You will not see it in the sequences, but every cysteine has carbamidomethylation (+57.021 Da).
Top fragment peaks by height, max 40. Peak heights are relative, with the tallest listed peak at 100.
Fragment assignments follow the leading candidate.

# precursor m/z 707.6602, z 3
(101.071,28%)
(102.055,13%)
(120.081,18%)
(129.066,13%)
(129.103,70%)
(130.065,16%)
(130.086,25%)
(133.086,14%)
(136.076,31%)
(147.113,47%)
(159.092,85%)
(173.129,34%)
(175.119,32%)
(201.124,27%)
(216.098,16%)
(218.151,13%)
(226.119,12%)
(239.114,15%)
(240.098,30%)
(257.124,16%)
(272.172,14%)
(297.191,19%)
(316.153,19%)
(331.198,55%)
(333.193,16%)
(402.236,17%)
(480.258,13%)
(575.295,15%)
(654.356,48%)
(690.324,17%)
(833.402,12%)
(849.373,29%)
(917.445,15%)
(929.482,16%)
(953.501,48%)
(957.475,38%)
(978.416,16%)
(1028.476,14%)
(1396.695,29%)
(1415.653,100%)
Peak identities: {"147.113": "y1 +K", "331.198": "y3 +PS", "402.236": "y4 +A", "849.373": "y8", "978.416": "y9 +E", "129.066": "b2 +AG", "957.475": "b11", "129.103": "y1-18", "130.086": "y1-17", "101.071": "a2", "929.482": "a11", "216.098": "int. GSA", "102.055": "imm. E", "159.092": "imm. W"}
What it could be:
#1 AGVRPSSSGSAWEACSEAPSK (prob. 90%)
Mods: only the fixed ones
Elemental formula: C87H137N27O33S
Calculated mass: 2119.9593 Da
Mass error: -0.2 ppm
Intensity explained: 42%
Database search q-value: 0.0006
Source protein: General transcription factor 3C polypeptide 1 (GTF3C1, Q12789)
Order not fixed by the main ion series: A1-G2, V3-A11, A14-E17, P19-S20

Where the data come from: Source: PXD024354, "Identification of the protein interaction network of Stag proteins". Sample organism: Homo sapiens. Sample details: strain: HCT116 RAD21-mAID-mClover OsTIR1; material: chromatin-bound protein immunoprecipitate. Digestion: trypsin. The instrument used was Q Exactive. The peak lists were processed by MaxQuant, which moves fragments of known charge to their 1+ m/z.